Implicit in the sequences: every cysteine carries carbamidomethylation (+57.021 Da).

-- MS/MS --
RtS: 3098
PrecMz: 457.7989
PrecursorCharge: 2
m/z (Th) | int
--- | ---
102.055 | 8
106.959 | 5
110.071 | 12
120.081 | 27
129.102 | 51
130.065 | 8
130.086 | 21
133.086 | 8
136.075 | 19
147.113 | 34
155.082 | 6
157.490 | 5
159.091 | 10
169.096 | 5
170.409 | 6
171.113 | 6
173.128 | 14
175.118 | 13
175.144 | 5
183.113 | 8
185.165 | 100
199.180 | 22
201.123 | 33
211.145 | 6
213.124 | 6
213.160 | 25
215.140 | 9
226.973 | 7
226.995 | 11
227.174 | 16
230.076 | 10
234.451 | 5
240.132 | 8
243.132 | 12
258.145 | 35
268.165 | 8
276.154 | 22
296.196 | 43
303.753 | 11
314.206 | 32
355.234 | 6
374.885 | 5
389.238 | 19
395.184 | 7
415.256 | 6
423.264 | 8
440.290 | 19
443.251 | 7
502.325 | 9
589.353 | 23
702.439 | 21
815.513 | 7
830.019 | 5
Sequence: VIISLLEK
Confidence in the match: 99%
Molecular formula: C43H79N9O12 | Calculated monoisotopic mass: 913.5848 Da | Error: -1.7 ppm | Cleavages seen: 7 of 7 | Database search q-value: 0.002 | From protein: Ryanodine receptor (RyR, Q24498) | Measured neutral mass: 913.583 Da | Order not shown by the fragments: none
What each peak is:
y(1) 147.11
y(2) 276.15
y(3) 389.24
y(4) 502.33
y(5) 589.35
y(6) 702.44
y(7) 815.51
b(2) 213.16
y(1)-H2O 129.10
y(1)-NH3 130.09
y(2)-H2O 258.15
a(2) 185.17
IIS-H2O internal 296.20
IIS internal 314.21
SLLE internal 443.25
Imm-E 102.06

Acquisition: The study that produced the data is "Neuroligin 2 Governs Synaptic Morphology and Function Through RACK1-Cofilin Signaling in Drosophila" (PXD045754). The sample derives from Drosophila melanogaster. The sample: extract: affinity pull-down. Peptides were produced with trypsin as the protease. Acquired on Q Exactive with HCD.